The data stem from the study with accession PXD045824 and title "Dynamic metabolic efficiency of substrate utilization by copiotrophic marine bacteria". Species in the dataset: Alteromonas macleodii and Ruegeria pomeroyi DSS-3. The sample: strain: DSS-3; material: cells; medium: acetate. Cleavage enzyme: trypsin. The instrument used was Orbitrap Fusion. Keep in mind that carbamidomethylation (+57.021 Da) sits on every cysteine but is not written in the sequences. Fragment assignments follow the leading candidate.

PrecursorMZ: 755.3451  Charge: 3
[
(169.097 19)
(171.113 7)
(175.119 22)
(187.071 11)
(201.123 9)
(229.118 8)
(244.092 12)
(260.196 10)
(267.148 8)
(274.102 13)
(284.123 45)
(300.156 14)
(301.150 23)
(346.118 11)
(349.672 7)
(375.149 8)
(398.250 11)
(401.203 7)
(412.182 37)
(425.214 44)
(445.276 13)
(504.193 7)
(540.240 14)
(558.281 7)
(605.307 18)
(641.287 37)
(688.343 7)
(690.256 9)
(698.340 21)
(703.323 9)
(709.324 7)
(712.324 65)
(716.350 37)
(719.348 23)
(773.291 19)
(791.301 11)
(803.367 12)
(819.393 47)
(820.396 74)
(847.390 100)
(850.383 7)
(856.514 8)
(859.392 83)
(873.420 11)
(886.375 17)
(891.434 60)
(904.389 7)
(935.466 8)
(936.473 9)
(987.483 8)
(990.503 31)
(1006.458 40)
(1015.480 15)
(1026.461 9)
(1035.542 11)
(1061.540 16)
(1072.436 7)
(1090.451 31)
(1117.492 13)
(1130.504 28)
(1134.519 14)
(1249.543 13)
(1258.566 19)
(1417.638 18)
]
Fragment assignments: 175.119 is y1+ +R; 425.214 is y3+ +SY; 540.240 is y4+ +D; 641.287 is y5+ +T; 712.324 is y6+ +A; 859.392 is y7+ +F; 1006.458 is y8+ +F; 1134.519 is y9+ +Q; 1249.543 is y10+ +D; 1417.638 is y12+ +PA; 709.324 is y12++; 398.250 is b4+; 558.281 is b5+ +C; 716.350 is b7+ +GT; 847.390 is b8+ +M; 1015.480 is b10+ +PA; 1130.504 is b11+ +D; 1258.566 is b12+ +Q; 703.323 is b13++ +F; 1117.492 is y9-NH3+; 698.340 is b7-H2O+; 349.672 is b7-H2O++; 803.367 is b15-H2O++; 819.393 is a8+; 987.483 is a10+; 169.097 is PA internal; 187.071 is AD internal; 244.092 is DQ internal; 284.123 is PAD internal; 412.182 is PADQ internal
Rank 1: RGALCGTMPADQFFATDSYR (very strong)
Mods: only the fixed ones
Chemical formula: C97H146N28O31S2
Theoretical neutral mass: 2263.0150 Da
Mass error: -0.7 ppm
Share of listed intensity explained: 61%
Source protein: OmpA family protein (SPOA0004, Q5LLK5)
Residues: 70-89
Taxon: Ruegeria pomeroyi
Order taken from the database: R1-L4, G6-T7, P9-A10, S18-Y19
Probably co-isolated: SGETEDATIADLAVATNCGQIK (3+, m/z 755.36): 260.196 is y2+; 274.102 is b3+; 375.149 is b4+; 445.276 is y4+; 504.193 is b5+; 605.307 is y5+; 690.256 is b7+; 719.348 is y6+; 791.301 is b8+; 820.396 is y7+; 891.434 is y8+; 904.389 is b9+; 990.503 is y9+; 1061.540 is y10+; 1090.451 is b11+